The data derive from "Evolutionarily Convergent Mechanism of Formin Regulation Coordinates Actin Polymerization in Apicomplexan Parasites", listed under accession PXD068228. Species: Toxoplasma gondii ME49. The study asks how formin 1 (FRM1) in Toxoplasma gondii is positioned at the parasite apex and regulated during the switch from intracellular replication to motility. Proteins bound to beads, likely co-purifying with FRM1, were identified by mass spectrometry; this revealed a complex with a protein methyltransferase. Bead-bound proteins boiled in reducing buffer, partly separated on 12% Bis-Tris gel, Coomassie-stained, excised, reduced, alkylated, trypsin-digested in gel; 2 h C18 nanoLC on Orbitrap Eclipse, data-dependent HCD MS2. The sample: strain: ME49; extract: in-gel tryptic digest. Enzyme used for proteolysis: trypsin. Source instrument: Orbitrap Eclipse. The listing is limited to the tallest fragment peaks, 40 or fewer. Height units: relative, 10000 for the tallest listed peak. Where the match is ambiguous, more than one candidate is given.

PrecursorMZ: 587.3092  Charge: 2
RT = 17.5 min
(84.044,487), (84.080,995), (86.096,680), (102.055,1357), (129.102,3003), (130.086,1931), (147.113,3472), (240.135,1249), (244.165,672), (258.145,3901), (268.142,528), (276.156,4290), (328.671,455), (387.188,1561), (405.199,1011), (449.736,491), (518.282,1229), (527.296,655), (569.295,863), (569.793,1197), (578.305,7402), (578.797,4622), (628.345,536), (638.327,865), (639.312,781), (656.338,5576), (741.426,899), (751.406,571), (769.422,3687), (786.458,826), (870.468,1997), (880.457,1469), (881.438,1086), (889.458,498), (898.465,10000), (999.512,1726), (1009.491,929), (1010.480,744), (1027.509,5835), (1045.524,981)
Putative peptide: QRELEIEEK
Posterior probability: 99%
Modified residues: none
Theoretical neutral mass: 1172.6037 Da
Matched intensity: 93%
Backbone bonds with an ion: 6 of 8
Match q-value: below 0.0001
Protein: Eukaryotic initiation factor-3 subunit 10, putative (TGME49_201680, S8GP08)
Location: 888-896
Protein's organism: Toxoplasma gondii
Residues the ladder does not order: Q1-R2, E3-L4
Interpreted peaks:
898.465 b7
578.305 prec-H2O^2+
1027.509 b8
656.338 b5
578.797 prec-NH3^2+
276.156 y2
258.145 y2-H2O
769.422 b6
147.113 y1
129.102 y1-H2O
870.468 a7
130.086 y1-NH3
999.512 a8
387.188 y3-H2O
880.457 b7-H2O
102.055 imm(E)
518.282 y4
881.438 b7-NH3
405.199 y3
84.080 imm(K-NH3)
1009.491 b8-H2O
741.426 a6
638.327 b5-H2O
639.312 b5-NH3
1010.480 b8-NH3
86.096 imm(L/I)
527.296 b4
751.406 b6-H2O
628.345 a5
268.142 b2-NH3
889.458 y7
449.736 b7^2+
84.044 imm(E-H2O)
328.671 b5^2+